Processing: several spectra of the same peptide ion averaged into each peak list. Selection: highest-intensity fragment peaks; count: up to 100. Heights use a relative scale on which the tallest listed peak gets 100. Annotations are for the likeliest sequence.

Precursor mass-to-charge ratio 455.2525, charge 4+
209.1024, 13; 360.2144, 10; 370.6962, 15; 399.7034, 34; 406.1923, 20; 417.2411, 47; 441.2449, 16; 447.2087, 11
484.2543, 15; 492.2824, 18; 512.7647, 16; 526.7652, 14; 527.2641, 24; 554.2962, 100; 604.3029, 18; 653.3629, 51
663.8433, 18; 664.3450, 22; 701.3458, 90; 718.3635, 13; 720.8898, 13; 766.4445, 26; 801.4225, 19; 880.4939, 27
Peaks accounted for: 360.2144 = y_3, 417.2411 = y_4, 554.2962 = y_5, 653.3629 = y_6, 766.4445 = y_7, 880.4939 = y_8, 663.8433 = y_12²⁺, 492.2824 = b_5, 801.4225 = b_8, 526.7652 = b_10²⁺, 209.1024 = int AH, 447.2087 = int HTAH, 664.3450 = y_12²⁺ isotope
Ranked matches:
- GLAHLHTAHNLVHGNVK (confident, 99%)
PTMs: none
Monoisotopic mass: 1816.9809 Da
Intensity explained: 58%
Order taken from the database: G1-L5, H6-A8, N15-K17

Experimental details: Sample origin: Zea mays. Precursor fragmentation: CID.